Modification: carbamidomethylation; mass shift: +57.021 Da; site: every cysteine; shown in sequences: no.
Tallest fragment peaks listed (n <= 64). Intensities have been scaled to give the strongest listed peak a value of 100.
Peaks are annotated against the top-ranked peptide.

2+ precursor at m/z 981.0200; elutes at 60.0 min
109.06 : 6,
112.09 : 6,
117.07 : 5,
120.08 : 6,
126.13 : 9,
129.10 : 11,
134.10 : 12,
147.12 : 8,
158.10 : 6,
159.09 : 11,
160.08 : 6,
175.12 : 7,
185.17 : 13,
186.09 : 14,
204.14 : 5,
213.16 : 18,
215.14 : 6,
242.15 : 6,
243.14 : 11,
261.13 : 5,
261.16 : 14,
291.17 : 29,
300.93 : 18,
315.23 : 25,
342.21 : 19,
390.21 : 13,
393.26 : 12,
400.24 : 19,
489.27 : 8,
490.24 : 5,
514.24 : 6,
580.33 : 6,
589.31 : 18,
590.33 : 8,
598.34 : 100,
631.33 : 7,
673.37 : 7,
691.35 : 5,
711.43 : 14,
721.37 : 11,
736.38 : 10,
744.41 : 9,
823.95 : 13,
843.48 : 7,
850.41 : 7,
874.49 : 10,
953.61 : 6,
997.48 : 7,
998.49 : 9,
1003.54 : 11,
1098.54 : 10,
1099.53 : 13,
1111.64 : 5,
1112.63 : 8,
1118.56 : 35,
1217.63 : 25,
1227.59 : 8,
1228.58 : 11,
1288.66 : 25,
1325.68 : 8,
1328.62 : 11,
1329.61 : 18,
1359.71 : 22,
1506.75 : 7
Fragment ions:
imm(R-NH3): 112.09
y1-NH3: 158.10
y1: 175.12
a2: 185.17
b2: 213.16
internal-LE-CO: 215.14
internal-AAV: 242.15
internal-LE: 243.14
internal-LM[Oxidation]: 261.13
b3: 342.21
y3: 400.24
y5-H2O: 580.33
y5: 598.34
b6: 673.37
y6: 711.43
b7: 744.41
b8: 843.48
y7: 874.49
y8: 1003.54
y9: 1118.56
y10: 1217.63
y11: 1288.66
y12: 1359.71
y13: 1506.75
Putative peptide: VLELM[Oxidation]AAVDEYIPTPQR
Estimated confidence: 99%
Chemical formula: C87H141N21O28S | Calculated mass: 1959.9976 Da | Share of listed intensity explained: 49% | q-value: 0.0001 | Stretches of unproven order: V1-L2, P13-T14, P15-Q16

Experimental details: Recorded for this sample: material: bacterial cells; medium: meat simulation medium; time: exponential growth phase. Digestion: trypsin. The instrument in this experiment was Q Exactive HF-X; ions were fragmented by HCD.